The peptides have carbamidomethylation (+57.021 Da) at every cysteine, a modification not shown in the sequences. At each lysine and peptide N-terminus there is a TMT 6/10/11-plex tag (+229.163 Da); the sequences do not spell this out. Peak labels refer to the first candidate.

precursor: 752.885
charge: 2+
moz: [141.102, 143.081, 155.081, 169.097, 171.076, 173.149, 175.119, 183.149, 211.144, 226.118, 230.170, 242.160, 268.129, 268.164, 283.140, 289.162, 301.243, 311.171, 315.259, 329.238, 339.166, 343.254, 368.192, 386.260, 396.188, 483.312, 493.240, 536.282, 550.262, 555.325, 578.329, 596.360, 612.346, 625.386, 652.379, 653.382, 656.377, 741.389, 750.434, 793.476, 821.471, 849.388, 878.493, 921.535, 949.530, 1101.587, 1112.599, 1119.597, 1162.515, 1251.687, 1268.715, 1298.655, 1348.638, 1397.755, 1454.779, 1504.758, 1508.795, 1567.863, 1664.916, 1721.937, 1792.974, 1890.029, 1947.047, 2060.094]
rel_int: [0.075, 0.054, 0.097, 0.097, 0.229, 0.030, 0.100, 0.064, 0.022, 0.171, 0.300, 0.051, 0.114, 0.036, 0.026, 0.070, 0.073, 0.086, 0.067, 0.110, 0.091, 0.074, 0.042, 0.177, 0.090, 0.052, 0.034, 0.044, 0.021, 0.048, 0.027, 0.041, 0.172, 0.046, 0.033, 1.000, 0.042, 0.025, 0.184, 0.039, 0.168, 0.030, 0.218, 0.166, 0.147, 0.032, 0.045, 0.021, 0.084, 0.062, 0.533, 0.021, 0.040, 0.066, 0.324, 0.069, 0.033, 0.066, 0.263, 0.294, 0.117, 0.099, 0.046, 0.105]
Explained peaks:
* 175.119 = y1
* 289.162 = y2
* 849.388 = y7
* 1162.515 = y10
* 343.254 = b1
* 656.377 = b4
* 1101.587 = b8
* 315.259 = a1
* 1504.758 = p
* 230.170 = tag ion
Candidate peptides:
1) LPTDLTACDNR, 0.90
PTMs: only the fixed ones; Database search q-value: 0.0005; Source protein: NudC domain-containing protein 1 (NUDCD1, Q96RS6); Protein's organism: Homo sapiens; Order not fixed by the main ion series: P2-D4, L5-C8

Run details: Derived from Homo sapiens. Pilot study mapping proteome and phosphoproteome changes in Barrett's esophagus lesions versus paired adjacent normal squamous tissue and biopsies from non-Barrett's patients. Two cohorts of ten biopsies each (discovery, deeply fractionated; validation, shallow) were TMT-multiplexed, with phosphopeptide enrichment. Experimental condition: material: esophageal biopsy; multiplexed: Barrett's esophagus, paired adjacent normal and non-Barrett's control biopsies. The digesting enzyme was trypsin. Spectra from Q Exactive HF-X. Peaks come from MaxQuant's processed lists, in which most multiply charged fragments are given as 1+.